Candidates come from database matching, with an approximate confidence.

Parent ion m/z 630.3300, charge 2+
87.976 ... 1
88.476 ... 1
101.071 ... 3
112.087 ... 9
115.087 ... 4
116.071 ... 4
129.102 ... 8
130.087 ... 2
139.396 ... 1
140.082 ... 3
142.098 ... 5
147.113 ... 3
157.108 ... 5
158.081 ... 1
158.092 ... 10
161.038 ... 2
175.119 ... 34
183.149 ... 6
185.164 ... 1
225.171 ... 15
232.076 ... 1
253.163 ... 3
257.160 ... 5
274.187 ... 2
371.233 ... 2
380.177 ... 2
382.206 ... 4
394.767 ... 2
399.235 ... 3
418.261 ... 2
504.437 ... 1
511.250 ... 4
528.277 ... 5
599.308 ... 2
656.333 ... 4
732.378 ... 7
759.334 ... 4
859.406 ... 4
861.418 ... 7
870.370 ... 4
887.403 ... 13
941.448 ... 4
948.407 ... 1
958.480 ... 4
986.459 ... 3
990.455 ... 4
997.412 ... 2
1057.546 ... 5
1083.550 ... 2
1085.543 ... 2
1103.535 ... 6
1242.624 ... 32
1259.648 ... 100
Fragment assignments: 101.071 = immonium Q, 112.087 = immonium R-NH3, 157.108 = y1-H2O, 158.092 = y1-NH3, 175.119 = y1, 232.076 = internal AGC, 253.163 = b2-NH3, 257.160 = y2-NH3, 274.187 = y2, 371.233 = a3, 380.177 = b7^2, 382.206 = b3-NH3, 399.235 = b3, 511.250 = b4-NH3, 528.277 = b4, 599.308 = b5, 656.333 = b6, 732.378 = y7, 759.334 = b7, 859.406 = a8, 861.418 = y8, 870.370 = b8-NH3, 887.403 = b8, 958.480 = a9, 986.459 = b9, 990.455 = y9, 1057.546 = a10, 1085.543 = b10, 1103.535 = y10, 1259.648 = parent
Best hit: RLEEAGCQVVR
Chance of being right: 99%
PTMs: none
Chemical formula: C51H90N18O17S
Calculated monoisotopic mass: 1258.6452 Da
Mass error: +0.2 ppm
Intensity explained: 72%
Bond coverage: 10 of 10
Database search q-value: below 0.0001
From protein: 4-hydroxy-3-methylbut-2-en-1-yl diphosphate synthase (flavodoxin) (ispG, A0A0B6ALZ7)
Species: Priestia megaterium
Neutral mass: 1258.645 Da
Residues the ladder does not order: none

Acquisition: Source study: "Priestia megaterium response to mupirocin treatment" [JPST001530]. Sample: Priestia megaterium NBRC 15308 = ATCC 14581. The study examines the expression of two isoleucyl-tRNA synthetase genes (ileS1, constitutive; ileS2, stress-induced and conferring mupirocin resistance) in Priestia megaterium. Cells were grown under control conditions and with mupirocin, and their proteomes were analysed. Sample details: strain: NBRC 15308 (ATCC 14581). Protease: trypsin. Measured on Q Exactive.